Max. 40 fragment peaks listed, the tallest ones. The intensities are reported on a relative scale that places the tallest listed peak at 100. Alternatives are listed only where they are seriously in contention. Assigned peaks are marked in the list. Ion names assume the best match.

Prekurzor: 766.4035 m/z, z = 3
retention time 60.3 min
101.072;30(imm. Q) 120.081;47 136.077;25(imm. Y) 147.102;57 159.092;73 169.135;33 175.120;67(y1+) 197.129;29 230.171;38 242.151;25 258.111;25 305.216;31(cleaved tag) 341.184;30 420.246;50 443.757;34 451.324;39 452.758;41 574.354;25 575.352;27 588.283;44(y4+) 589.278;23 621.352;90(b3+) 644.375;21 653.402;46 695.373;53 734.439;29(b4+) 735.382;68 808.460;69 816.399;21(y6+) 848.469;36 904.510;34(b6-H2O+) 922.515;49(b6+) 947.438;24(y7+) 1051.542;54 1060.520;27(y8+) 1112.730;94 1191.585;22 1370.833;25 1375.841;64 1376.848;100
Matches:
1. (tmtpro)-TSQLTSLAMLMLDSYYR (confidence 0.99)
Precursor error: +5.2 ppm
Cleavages seen: 8 of 16
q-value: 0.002
Source protein: Phosphatidylinositol-3-phosphate phosphatase MTMR1 (Mtmr1, Q9Z2C4)
Protein positions: 449-465
Taxon: Mus musculus
Order taken from the database: T1-Q3, T5-S6, L7-M9, L12-D13, S14-Y16

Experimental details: The sample is from Mus musculus. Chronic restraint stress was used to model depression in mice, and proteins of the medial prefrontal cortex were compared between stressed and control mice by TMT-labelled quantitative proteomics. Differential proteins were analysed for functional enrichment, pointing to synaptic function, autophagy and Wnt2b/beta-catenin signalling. The sample: material: medial prefrontal cortex. Digestion protease: trypsin. Acquisition was done on Orbitrap Fusion Lumos.